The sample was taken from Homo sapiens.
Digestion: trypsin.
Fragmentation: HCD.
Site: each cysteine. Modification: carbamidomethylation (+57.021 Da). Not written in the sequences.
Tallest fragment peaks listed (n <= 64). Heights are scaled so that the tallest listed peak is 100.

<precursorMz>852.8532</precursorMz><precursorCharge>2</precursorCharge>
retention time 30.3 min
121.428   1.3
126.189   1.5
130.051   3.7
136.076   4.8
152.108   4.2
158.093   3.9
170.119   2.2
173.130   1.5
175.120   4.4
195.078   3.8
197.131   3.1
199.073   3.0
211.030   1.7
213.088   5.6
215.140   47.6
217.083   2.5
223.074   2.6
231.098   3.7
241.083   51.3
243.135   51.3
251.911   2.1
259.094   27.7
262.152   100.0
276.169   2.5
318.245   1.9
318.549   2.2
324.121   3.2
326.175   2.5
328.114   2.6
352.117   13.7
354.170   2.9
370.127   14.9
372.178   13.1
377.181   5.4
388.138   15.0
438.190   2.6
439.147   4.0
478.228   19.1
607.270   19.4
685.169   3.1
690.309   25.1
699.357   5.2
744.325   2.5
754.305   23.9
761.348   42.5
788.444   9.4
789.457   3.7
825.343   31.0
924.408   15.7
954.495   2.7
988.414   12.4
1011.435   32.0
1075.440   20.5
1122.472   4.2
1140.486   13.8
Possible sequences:
- LEEEESYAM[Oxidation]ETDSR [confident, 99%]
PTMs: oxidation on M9 | Elemental formula: C68H105N17O32S | Matched intensity: 82% | Cleavages seen: 11 of 13 | Protein's organism: Homo sapiens | Measured neutral mass: 1703.692 Da | Stretches of unproven order: L1-E2
Ion assignments: 136.076: imm Y, 158.093: y1-NH3, 175.120: y1, 199.073: ES-H2O internal, 213.088: ET-H2O internal, 215.140: a2, 217.083: ES internal, 231.098: ET internal, 241.083: EE-H2O internal, 243.135: b2, 259.094: EE internal, 262.152: y2, 354.170: b3-H2O, 370.127: EEE-H2O internal, 372.178: b3, 377.181: y3, 388.138: EEE internal, 478.228: y4, 607.270: y5, 690.309: y6-CH4SO, 754.305: y6, 761.348: y7-CH4SO, 825.343: y7, 924.408: y8-CH4SO, 988.414: y8, 1075.440: y9, 1140.486: y10-CH4SO